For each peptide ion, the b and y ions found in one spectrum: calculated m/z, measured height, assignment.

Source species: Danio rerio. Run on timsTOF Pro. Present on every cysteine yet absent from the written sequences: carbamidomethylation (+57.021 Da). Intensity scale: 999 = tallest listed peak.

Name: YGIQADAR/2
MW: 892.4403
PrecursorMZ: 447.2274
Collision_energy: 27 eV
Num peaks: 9
221.092 138 b2
246.156 299 y2
334.176 258 b3
361.183 471 y3
432.220 959 y4
462.235 63 b4
560.279 999 y5
673.363 385 y6
730.384 459 y7

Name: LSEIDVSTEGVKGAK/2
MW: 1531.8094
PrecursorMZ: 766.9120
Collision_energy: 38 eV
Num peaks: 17
218.150 193 y2
275.171 290 y3
330.166 999 b3
403.266 475 y4
443.250 749 b4
502.335 354 y5
558.277 338 b5
559.356 322 y6
657.345 314 b6
688.399 81 y7
744.377 81 b7
789.446 306 y8
876.479 169 y9
974.468 282 b9
975.547 306 y10
1090.574 282 y11
1332.701 282 y13

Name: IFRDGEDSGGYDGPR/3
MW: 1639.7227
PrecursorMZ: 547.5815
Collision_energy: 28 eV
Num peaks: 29
261.160 176 b2
272.172 136 y2
329.193 973 y3
332.656 209 y6^2
359.680 121 b6^2
361.167 209 y7^2
404.683 176 y8^2
417.193 213 b7^2
417.261 88 b3
444.220 999 y4
460.709 136 b8^2
489.220 184 b9^2
517.731 103 b10^2
532.288 158 b4
555.228 121 y11^2
589.309 242 b5
599.262 40 b11^2
607.283 500 y5
664.305 433 y6
690.792 143 y13^2
718.352 132 b6
721.326 628 y7
764.327 261 y14^2
808.358 364 y8
833.379 228 b7
920.411 147 b8
923.385 88 y9
977.432 143 b9
1034.454 184 b10

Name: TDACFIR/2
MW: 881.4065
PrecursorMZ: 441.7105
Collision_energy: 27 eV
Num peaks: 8
217.082 298 b2
288.119 350 b3
288.203 377 y2
435.271 666 y3
448.150 315 b4
595.302 430 y4
666.339 999 y5
781.366 500 y6